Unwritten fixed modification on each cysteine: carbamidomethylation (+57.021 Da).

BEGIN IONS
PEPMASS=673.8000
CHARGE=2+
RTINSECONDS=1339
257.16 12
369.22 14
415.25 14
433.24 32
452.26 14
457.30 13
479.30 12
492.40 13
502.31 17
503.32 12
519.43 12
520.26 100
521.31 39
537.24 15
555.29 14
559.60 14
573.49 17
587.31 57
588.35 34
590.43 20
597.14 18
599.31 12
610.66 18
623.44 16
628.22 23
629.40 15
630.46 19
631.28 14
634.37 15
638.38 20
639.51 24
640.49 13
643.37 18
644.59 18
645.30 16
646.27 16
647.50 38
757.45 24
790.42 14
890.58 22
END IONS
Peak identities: no assignments
Interpretation: no reliable match
Measured neutral mass: 1345.585 Da

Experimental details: The biological material was derived from Trypanosoma cruzi Dm28c. Recorded for this sample: strain: Dm28c; treatment: pull-down bait TceIF4AIII. Proteolytic enzyme: trypsin. Measurements were performed with LTQ Orbitrap XL ETD as the instrument. Fragment m/z values are accurate only to about 0.5.